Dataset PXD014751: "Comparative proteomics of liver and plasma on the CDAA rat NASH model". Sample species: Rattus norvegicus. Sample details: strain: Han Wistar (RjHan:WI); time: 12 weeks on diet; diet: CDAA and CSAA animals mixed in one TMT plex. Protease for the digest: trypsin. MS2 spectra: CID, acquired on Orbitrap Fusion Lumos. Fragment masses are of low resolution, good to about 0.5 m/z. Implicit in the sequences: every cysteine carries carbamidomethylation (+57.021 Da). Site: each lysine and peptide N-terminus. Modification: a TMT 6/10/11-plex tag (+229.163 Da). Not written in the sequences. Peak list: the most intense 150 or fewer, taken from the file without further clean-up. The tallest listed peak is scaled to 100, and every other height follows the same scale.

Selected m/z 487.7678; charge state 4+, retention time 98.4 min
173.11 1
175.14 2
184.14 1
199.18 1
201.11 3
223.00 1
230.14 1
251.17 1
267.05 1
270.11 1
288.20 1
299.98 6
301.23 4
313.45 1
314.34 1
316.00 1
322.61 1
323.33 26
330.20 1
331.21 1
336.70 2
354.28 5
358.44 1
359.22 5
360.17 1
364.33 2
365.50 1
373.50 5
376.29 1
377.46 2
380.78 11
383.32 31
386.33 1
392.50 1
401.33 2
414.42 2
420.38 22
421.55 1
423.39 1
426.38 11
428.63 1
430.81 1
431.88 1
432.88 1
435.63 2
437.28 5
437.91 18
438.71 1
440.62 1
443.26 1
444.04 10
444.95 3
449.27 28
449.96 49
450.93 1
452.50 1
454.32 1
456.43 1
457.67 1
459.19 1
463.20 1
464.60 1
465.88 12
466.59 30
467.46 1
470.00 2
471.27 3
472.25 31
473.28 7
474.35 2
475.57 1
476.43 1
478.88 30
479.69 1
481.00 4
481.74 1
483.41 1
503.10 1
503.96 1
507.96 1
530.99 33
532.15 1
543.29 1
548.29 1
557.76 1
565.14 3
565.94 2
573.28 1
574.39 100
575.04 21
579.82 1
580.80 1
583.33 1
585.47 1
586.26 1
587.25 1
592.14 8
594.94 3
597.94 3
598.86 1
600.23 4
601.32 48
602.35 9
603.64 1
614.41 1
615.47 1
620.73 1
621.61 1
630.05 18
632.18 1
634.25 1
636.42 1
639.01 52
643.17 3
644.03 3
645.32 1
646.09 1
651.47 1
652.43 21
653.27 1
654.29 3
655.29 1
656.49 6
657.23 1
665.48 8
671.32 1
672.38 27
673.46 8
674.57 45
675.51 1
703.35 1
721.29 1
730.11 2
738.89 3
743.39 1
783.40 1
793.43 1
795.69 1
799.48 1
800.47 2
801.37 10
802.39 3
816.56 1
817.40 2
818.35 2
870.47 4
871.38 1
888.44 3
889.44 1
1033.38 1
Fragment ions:
323.33  y3++
359.22  b1
360.17  b1 iso1
380.78  y4++
383.32  y7+++
420.38  y8-H2O+++
426.38  y8+++
449.27  y5++
449.96  y9+++
472.25  b2
473.28  b2 iso1
530.99  y6++
574.39  y7++
594.94  b8++
601.32  b3
602.35  b3 iso1
630.05  y8-H2O++
639.01  y8++
652.43  b9++
654.29  b4-H2O
655.29  b4-H2O iso1
672.38  b4
673.46  b4 iso1
674.57  y9++
738.89  y10++
801.37  b5
802.39  b5 iso1
870.47  b6-H2O
871.38  b6-H2O iso1
888.44  b6
889.44  b6 iso1
Top hit: ELEAESYHDIKR
Est. probability: 99%
Next best: nothing close
Modifications: only the fixed ones
Formula: C80[13C]8H140N20[15N]2O27
Error: -2.4 ppm
Backbone bonds with an ion: 9 of 11
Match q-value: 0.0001
Order not shown by the fragments: I10-R12